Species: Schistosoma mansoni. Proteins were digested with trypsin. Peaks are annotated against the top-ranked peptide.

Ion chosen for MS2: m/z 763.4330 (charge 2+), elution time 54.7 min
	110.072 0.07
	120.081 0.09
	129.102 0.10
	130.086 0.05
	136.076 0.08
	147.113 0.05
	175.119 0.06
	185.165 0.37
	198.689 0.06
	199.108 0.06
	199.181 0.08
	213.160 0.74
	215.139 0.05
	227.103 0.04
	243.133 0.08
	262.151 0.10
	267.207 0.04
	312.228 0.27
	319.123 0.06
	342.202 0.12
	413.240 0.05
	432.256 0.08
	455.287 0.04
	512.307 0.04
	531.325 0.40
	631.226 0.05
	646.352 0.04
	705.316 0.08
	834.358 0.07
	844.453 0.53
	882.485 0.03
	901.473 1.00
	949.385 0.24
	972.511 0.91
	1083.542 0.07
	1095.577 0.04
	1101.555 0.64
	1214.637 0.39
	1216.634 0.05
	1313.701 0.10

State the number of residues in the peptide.
15 residues long.

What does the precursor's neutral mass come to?
1524.851 Da [(m/z − 1.00728) × 2].

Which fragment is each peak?
175.119	y1
185.165	a2
199.108	int. PT
213.160	b2
215.139	int. LE-CO
243.133	int. LE
262.151	y2
312.228	b3
342.202	int. VLE
413.240	int. VLEA
432.256	y4
455.287	int. LVLE
531.325	y5
646.352	y6
844.453	y8
901.473	y9
972.511	y10
1083.542	y11-H2O
1101.555	y11
1214.637	y12
1313.701	y13

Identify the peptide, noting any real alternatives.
{"VLVLEAGPTDVGISR": 0.99}

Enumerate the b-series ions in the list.
b2 and b3.